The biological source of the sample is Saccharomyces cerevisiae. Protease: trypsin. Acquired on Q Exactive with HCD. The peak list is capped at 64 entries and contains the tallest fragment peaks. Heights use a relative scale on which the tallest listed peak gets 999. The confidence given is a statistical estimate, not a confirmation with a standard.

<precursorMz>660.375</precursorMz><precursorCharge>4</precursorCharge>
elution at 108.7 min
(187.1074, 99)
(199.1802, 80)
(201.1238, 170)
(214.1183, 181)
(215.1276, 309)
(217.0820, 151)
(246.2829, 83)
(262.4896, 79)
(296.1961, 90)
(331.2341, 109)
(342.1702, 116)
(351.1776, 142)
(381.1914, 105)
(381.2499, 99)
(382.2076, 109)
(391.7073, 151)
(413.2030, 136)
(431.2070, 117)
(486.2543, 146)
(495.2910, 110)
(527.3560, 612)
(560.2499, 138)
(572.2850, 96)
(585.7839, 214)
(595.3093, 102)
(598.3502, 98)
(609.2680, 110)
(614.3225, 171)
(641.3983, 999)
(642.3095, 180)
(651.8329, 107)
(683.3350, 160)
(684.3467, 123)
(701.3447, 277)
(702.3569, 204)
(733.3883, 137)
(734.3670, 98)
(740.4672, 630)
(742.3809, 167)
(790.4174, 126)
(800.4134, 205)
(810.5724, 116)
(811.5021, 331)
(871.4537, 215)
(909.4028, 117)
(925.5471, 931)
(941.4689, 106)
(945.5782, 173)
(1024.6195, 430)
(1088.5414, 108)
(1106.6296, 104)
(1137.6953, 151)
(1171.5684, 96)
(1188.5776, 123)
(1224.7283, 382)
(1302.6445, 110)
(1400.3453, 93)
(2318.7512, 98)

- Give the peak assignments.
    331.2341 y3+
  527.3560 y5+
  641.3983 y6+
  740.4672 y7+
  811.5021 y8+
  925.5471 y9+
  1024.6195 y10+
  1137.6953 y11+
  1224.7283 y12+
  486.2543 b4+
  614.3225 b5+
  701.3447 b6+
  351.1776 b6++
  800.4134 b7+
  871.4537 b8+
  1188.5776 b11+
  683.3350 b6-H2O+
  342.1702 b6-H2O++
  391.7073 b7-H2O++
  941.4689 b9-NH3+
  585.7839 b11-H2O++
  742.3809 b14-H2O++
  187.1074 int. SV
  201.1238 int. IS
  214.1183 int. VN
  217.0820 int. SE
  381.2499 int. PVAI
  382.2076 int. AVNP

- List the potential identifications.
  1) DKEIQSVASETLISIVNAVNPVAIK	high, 99%

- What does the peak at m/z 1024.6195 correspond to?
  Peak m/z 1024.6195 -> y10+: the last 10 residues (VNAVNPVAIK), charge 1+.

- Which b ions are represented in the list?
  b4, b5, b6, b7, b8 and b11.